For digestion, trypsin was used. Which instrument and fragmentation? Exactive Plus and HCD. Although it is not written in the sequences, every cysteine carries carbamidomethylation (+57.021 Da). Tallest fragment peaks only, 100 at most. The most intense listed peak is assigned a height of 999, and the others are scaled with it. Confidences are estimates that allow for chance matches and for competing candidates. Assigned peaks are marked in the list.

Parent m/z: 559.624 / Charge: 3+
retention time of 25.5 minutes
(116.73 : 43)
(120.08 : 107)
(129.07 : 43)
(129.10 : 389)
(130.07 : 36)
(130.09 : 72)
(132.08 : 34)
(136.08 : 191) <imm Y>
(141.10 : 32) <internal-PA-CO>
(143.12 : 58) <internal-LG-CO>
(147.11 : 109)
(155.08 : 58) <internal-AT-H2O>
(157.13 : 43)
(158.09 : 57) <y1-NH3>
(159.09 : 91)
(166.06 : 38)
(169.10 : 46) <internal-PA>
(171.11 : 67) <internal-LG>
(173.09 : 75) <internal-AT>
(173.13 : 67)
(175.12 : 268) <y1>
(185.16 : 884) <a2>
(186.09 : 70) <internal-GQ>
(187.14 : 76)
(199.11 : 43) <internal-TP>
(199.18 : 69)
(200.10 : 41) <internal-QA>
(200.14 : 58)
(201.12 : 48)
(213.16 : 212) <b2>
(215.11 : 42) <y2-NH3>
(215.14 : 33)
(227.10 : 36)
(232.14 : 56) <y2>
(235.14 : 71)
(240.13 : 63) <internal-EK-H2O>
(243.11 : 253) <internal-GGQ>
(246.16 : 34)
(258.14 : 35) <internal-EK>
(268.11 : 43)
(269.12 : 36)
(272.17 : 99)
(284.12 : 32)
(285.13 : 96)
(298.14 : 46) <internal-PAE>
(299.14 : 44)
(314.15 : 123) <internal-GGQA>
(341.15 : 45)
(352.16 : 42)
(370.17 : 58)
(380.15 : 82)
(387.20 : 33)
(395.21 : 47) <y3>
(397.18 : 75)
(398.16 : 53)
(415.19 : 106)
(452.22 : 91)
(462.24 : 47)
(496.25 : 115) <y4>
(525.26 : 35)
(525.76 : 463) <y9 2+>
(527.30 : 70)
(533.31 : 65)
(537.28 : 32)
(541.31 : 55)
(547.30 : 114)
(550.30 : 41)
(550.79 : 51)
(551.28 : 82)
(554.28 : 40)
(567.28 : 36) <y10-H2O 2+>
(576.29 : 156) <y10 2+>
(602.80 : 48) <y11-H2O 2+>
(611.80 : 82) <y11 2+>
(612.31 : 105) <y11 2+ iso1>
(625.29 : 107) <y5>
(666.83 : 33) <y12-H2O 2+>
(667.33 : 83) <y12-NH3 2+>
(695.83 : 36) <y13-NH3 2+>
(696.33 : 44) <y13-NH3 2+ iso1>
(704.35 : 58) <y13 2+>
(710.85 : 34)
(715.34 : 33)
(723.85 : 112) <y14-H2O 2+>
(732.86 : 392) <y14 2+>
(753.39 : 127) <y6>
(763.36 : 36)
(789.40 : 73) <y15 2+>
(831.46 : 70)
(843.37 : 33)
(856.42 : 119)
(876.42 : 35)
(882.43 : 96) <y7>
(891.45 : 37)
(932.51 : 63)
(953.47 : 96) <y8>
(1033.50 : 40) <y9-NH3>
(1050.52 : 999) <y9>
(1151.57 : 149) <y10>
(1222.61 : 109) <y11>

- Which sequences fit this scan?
  #1 VLGGQATPAEKETYGR	confident, 99%

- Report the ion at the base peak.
  The peak at m/z 1050.52 is the ion y9, which here means the last 9 residues (PAEKETYGR), charge 1+.